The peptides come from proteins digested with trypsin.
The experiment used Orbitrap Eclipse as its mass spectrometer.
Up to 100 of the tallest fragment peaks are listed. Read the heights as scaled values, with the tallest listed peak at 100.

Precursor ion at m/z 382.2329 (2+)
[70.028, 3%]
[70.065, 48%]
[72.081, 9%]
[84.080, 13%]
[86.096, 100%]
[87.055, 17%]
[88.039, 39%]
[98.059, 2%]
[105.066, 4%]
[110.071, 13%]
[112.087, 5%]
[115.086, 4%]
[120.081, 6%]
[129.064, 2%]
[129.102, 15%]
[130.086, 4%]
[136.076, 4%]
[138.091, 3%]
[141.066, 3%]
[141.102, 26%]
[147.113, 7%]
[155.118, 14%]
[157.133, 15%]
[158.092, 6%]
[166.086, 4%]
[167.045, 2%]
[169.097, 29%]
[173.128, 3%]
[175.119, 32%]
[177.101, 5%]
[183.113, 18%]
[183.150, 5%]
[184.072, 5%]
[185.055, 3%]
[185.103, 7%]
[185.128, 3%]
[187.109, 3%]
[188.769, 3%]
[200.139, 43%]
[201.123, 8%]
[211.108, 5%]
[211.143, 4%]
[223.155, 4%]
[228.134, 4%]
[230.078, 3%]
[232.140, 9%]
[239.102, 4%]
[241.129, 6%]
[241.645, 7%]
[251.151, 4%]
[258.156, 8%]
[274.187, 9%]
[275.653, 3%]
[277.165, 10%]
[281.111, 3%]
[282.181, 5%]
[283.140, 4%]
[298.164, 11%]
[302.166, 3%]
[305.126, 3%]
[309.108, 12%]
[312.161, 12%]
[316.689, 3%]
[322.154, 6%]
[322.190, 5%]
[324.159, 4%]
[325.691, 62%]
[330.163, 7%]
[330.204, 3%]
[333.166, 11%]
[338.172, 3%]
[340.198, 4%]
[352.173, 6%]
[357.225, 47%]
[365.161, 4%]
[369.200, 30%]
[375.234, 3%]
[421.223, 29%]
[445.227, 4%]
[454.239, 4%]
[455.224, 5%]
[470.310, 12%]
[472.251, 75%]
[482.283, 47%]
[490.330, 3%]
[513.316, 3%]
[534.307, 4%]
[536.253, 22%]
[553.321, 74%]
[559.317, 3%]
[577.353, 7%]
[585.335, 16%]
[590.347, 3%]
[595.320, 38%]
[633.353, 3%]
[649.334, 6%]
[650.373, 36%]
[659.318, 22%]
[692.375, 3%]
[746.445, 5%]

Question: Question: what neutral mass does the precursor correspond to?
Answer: Evaluating 2 × (m/z − 1.00728) gives 762.451 Da.

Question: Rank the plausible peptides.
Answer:
#1 IPALHGR | confident

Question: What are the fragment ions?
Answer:
| m/z | ion |
|---|---|
| 86.096 | imm. L/I |
| 553.321 | y5+ |
| 325.691 | y6++ |
| 70.065 | imm. P |
| 482.283 | y4+ |
| 650.373 | y6+ |
| 175.119 | y1+ |
| 369.200 | y3+ |
| 110.071 | imm. H |
| 277.165 | y5++ |
| 232.140 | y2+ |
| 241.645 | y4++ |
| 158.092 | y1-NH3+ |
| 352.173 | y3-NH3+ |
| 112.087 | imm. R-NH3 |
| 183.150 | a2+ |
| 282.181 | b3+ |
| 322.190 | internal-ALH |
| 211.143 | b2+ |
| 633.353 | y6-NH3+ |